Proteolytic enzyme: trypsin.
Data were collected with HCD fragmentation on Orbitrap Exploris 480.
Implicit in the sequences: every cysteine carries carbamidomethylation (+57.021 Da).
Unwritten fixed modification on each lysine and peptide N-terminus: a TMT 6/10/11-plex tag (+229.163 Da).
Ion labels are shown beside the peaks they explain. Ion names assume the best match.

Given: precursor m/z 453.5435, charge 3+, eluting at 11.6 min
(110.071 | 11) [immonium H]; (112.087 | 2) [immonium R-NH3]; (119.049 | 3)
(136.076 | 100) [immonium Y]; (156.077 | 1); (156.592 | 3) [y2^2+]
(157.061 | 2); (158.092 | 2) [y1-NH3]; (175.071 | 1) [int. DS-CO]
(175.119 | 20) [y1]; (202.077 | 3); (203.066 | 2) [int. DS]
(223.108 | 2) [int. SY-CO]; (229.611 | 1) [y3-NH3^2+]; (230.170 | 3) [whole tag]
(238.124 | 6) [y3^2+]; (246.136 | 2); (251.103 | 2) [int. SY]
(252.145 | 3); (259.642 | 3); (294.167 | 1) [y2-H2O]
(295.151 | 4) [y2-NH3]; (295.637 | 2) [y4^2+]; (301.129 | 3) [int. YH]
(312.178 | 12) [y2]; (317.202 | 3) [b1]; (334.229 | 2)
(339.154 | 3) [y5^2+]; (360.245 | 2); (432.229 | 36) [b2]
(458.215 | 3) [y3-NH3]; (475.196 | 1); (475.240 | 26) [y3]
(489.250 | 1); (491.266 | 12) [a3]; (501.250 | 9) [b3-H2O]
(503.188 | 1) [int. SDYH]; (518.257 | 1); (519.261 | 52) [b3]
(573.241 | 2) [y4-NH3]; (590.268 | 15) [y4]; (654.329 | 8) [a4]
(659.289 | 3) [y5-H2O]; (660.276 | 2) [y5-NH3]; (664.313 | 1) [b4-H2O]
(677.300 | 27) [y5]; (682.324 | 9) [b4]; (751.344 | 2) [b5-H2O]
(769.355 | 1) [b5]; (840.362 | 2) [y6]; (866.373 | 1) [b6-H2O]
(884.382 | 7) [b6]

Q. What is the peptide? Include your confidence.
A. SDSYSDYHR, 99%